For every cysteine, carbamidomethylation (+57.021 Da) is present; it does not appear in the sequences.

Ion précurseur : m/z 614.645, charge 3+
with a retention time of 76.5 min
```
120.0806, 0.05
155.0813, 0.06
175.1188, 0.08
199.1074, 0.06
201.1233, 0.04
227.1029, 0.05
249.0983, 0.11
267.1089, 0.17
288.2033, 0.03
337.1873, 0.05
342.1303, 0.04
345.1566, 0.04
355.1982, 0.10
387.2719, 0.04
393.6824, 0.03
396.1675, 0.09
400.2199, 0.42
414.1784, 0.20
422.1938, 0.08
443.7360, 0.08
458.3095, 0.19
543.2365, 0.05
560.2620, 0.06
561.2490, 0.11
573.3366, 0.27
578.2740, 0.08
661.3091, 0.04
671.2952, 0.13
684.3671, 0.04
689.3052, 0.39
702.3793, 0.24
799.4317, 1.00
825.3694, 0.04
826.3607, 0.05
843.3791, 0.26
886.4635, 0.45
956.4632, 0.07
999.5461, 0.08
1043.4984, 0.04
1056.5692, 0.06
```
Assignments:
  120.0806 imm. F
  155.0813 internal PG
  175.1188 y(1)
  199.1074 internal PE-28
  201.1233 internal LS
  227.1029 internal PE
  249.0983 b(2)-18
  267.1089 b(2)
  288.2033 y(2)
  342.1303 internal PED
  345.1566 b(5)(2+)
  355.1982 internal PGLS
  387.2719 y(3)
  393.6824 b(6)(2+)
  396.1675 b(3)-18
  400.2199 y(7)(2+)
  414.1784 b(3)
  422.1938 b(7)(2+)
  443.7360 y(8)(2+)
  458.3095 y(4)
  543.2365 b(4)-18
  560.2620 internal HFFQ
  561.2490 b(4)
  573.3366 y(5)
  661.3091 a(5)
  671.2952 b(5)-18
  684.3671 y(6)-18
  689.3052 b(5)
  702.3793 y(6)
  799.4317 y(7)
  825.3694 b(7)-18
  826.3607 b(7)-17
  843.3791 b(7)
  886.4635 y(8)
  956.4632 b(8)
  999.5461 y(9)
  1043.4984 b(9)
  1056.5692 y(10)
First choice: EHFFQPGLSPEDAVLR 99%
PTMs: none
Monoisotopic mass: 1840.9108 Da
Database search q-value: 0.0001
Order not shown by the fragments: E1-H2

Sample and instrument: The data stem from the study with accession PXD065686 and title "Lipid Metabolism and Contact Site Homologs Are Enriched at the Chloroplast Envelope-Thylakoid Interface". Sample species: Lathyrus oleraceus. Sample details: material: chloroplast membrane fraction; extract: sucrose gradient membrane fraction, in-gel tryptic digest. Peptides were generated by digestion with trypsin. Which instrument? Orbitrap Eclipse.